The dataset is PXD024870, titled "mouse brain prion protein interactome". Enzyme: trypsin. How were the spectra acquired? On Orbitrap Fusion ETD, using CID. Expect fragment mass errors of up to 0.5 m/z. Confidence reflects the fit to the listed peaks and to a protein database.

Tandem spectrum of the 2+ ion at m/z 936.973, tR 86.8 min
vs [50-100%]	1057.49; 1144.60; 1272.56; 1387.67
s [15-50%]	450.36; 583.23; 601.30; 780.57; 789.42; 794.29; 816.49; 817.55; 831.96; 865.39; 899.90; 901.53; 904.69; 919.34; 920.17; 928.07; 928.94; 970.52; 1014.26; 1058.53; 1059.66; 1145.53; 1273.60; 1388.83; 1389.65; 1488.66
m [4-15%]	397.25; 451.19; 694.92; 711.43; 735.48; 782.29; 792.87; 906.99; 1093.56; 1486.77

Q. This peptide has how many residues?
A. The peptide is 17 residues long.

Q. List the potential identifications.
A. ATLTVDKSSSTAYMELR
Confidence: fairly high
Also possible: ATLTVDKSSSATYMELR, very low
More than one sequence is compatible with the scan.

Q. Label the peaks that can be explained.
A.
ion	m/z
b(6)-18	583.23
b(6)	601.30
b(7)-18 or y(5)	711.43
y(6)	782.29
y(14)^2+	794.29
b(8)	816.49
y(7)-18	865.39
y(16)^2+	901.53
p-18^2+	928.07
y(8)	970.52
y(9)	1057.49
y(9) iso1	1058.53
y(10)	1144.60
y(10) iso1	1145.53
y(11)	1272.56
y(11) iso1	1273.60
y(12)	1387.67
y(12) iso1	1388.83
y(13)	1486.77

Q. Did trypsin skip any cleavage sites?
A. 1, after K7.